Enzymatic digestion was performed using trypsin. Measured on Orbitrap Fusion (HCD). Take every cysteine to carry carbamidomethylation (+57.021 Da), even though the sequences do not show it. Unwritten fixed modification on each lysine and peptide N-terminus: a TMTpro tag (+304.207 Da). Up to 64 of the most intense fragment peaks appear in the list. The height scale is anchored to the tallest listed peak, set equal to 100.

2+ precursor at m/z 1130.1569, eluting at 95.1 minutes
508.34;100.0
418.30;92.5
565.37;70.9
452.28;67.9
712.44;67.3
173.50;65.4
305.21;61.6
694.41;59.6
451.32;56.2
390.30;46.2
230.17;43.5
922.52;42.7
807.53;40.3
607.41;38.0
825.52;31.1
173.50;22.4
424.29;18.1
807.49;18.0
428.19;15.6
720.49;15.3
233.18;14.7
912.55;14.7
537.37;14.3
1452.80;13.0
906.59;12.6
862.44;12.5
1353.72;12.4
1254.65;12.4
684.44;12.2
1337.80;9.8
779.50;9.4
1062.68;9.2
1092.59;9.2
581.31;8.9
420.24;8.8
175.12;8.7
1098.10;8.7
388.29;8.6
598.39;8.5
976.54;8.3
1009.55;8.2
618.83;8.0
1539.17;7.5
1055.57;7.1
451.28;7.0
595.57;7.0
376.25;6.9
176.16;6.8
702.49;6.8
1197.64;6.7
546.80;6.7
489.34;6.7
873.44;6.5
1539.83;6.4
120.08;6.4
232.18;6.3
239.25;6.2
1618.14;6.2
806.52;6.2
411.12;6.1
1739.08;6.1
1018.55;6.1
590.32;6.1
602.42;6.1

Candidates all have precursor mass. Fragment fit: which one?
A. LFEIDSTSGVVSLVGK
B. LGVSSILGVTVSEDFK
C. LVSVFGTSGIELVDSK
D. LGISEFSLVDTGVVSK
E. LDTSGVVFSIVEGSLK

A, that is, LFEIDSTSGVVSLVGK. b and y ions matched in the spectrum: 19 for A, 3 for B, 2 for C, 2 for D and 2 for E.

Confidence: 0.99
Assigned peaks: 120.08 (imm F); 305.21 (cleaved tag); 390.30 (a1+); 418.30 (b1+); 451.32 (y1+); 508.34 (y2+); 537.37 (a2+); 565.37 (b2+); 607.41 (y3+); 694.41 (b3+); 720.49 (y4+); 779.50 (a4+); 807.49 (b4+); 807.53 (y5+); 906.59 (y6+); 922.52 (b5+); 1009.55 (b6+); 1062.68 (y8+); 1092.59 (b7-H2O+); 1197.64 (b8+); 1254.65 (b9+); 1337.80 (y11+); 1353.72 (b10+); 1452.80 (b11+); 1539.83 (b12+)